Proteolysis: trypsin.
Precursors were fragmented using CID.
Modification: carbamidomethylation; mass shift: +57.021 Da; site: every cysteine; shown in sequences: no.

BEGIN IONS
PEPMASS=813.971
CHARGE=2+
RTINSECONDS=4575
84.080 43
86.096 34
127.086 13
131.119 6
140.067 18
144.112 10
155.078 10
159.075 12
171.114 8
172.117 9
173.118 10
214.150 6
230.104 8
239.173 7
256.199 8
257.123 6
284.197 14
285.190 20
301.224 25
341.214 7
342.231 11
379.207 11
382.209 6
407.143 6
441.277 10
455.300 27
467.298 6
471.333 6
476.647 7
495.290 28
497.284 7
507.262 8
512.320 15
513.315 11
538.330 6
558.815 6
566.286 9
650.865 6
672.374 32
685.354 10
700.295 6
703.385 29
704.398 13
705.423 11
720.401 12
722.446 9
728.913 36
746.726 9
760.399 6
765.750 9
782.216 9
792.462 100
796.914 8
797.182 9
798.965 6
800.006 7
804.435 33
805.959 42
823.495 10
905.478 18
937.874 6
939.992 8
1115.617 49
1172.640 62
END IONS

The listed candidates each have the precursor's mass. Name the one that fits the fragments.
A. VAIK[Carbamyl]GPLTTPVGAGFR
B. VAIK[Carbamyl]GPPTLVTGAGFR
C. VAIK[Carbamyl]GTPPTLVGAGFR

Best fit: A
Per candidate, the matched b and y ions number 15 for A, 10 for B and 10 for C.

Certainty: 90%
Matched peaks: y12 at 1172.640 | y11 at 1115.617 | y14++ at 728.913 | L/I immonium at 86.096 | y8 at 804.435 | y13++ at 672.374 | y7 at 703.385 | b5-NH3 at 495.290 | b4 at 455.300 | int(IK[Carbamyl]) at 285.190 | y9 at 905.478 | b5 at 512.320 | b3 at 284.197 | y14-NH3++ at 720.401 | b7-NH3 at 705.423 | y3 at 379.207 | b8 at 823.495 | b7 at 722.446 | b2 at 171.114 | y5 at 507.262 | a3 at 256.199 | int(PVGAG) at 382.209